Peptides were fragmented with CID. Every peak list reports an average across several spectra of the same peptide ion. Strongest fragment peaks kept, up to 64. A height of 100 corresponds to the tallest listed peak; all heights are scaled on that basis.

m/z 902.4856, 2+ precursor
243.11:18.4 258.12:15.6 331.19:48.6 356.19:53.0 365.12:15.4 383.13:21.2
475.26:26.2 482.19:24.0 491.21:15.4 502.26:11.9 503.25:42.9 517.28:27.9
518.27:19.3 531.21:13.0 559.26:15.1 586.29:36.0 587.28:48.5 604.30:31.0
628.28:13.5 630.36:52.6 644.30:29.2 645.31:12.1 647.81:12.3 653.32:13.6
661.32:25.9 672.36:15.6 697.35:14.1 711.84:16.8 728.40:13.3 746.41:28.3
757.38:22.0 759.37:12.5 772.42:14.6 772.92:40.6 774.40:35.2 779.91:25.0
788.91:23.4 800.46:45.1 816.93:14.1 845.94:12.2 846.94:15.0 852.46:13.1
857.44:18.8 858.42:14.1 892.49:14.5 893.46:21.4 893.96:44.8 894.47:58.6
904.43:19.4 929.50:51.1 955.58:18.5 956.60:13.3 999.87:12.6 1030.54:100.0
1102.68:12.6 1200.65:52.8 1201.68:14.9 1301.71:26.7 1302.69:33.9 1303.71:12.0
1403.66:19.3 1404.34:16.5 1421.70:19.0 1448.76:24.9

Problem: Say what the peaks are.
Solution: y9 (1030.54) | parent-17^2+ isotope (894.47) | b3 (356.19) | y11 (1200.65) | y5 (630.36) | y8 (929.50) | y3 (331.19) | b5-17 (587.28) | y7 (800.46) | parent-17^2+ (893.96) | b4 (503.25) | b5-18 (586.29) | b7 (774.40) | b5 (604.30) | b6-17 (644.30) | a7 (746.41) | y4 (517.28) | y12 (1301.71) | a4 (475.26) | b6 (661.32) | y14-18^2+ (779.91) | y13 (1448.76) | y14^2+ (788.91) | b7-17 (757.38) | parent-18^2+ (893.46) | y4 isotope (518.27) | b8-18 (857.44) | int(NQ) (243.11) | int(NQFT) (491.21) | y11 isotope (1201.68) | b8-17 (858.42) | y15^2+ (845.94) | b6-17 isotope (645.31)

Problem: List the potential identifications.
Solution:
#1 INQFTGITEGLIWSPK (confident, 99%)